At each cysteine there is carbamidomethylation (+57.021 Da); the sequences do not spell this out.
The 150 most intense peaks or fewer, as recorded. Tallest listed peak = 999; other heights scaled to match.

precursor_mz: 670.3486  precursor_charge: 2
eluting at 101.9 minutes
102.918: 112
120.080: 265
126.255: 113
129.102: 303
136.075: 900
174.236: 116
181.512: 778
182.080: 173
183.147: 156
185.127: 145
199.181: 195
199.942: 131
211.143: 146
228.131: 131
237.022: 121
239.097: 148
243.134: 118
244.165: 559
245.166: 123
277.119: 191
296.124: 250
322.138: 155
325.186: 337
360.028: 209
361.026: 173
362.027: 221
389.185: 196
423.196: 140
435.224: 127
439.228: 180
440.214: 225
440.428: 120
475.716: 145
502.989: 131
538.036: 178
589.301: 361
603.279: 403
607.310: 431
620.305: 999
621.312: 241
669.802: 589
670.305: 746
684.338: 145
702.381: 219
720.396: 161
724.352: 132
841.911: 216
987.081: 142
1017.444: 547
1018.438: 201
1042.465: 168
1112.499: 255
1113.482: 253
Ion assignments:
m/z 182.080: y1
m/z 296.124: y2
m/z 620.305: y5
m/z 185.127: b2
m/z 607.310: b6
m/z 720.396: b7
m/z 603.279: y5-NH3
m/z 589.301: b6-H2O
m/z 702.381: b7-H2O
m/z 322.138: internal SAY
m/z 325.186: internal PLN
m/z 435.224: internal SAYI
m/z 439.228: internal PLNN
m/z 136.075: imm(Y)
m/z 621.312: y5 isotope
Top hit: IATSAYIPLNNY
How sure: 0.85
Other possibilities: none found
PTMs: none
Monoisotopic mass: 1338.6820 Da
Error: +0.5 ppm
Intensity explained: 37%
Bonds covered: 5 of 11
Protein match: NEDD8-activating enzyme E1 catalytic subunit (UBA3, Q8TBC4)
Precursor neutral mass: 1338.683 Da
Cleavage: one end was not made by the enzyme
Order not shown by the fragments: I1-A2, T3-Y6, P8-N10

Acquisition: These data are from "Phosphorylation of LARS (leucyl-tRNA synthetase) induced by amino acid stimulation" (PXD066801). Sample origin: Homo sapiens. HEK293T cells transfected with FLAG-LARS; RIPA lysis, anti-FLAG resin pull-down, SDS-PAGE, in-gel trypsin digestion of LARS band, graphite desalting; label-free LC-MS/MS on Orbitrap Eclipse. Recorded for this sample: strain: HEK293T; material: cells; genotype: overexpression of FLAG-tagged LARS; extract: anti-FLAG affinity purification, in-gel digest of LARS band. Enzymatic digestion was performed using trypsin. Run on Orbitrap Eclipse.